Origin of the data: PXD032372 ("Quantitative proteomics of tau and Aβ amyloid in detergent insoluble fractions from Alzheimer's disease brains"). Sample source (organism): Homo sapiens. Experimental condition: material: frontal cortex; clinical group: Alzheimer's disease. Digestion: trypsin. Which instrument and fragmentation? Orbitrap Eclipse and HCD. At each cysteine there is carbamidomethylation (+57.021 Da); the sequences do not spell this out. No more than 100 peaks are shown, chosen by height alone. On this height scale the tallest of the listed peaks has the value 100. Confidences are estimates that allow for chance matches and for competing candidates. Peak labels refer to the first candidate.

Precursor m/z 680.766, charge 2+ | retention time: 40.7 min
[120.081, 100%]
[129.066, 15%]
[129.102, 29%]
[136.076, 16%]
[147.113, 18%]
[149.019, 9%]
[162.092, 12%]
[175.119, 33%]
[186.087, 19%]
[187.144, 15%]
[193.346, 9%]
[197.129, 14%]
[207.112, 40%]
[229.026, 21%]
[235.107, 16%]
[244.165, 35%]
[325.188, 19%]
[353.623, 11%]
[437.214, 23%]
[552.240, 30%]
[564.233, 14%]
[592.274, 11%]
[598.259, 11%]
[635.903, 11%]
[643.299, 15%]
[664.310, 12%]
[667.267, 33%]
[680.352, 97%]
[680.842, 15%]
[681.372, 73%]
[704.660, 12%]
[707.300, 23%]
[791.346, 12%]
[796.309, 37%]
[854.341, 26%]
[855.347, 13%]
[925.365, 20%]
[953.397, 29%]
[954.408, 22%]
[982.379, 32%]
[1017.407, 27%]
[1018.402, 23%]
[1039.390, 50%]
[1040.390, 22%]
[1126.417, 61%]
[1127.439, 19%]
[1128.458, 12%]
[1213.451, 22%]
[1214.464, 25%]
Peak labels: imm. F at 120.081, y1 at 175.119, a2 at 207.112, b2 at 235.107, y3 at 437.214, y4 at 552.240, y5 at 667.267, y6 at 796.309, y8 at 982.379, y9 at 1039.390, y9 isotope at 1040.390, y10 at 1126.417, y11 at 1213.451, y11 isotope at 1214.464
Putative peptide: FSSGGEEDDFDR (very high)
PTMs: none | Molecular formula: C56H77N15O25 | Intensity explained: 41% | Protein match: Actin-binding LIM protein 3 (ABLIM3, O94929) | Position in protein: 502-513 | Taxon: Homo sapiens | Stretches of unproven order: G5-E6, F10-D11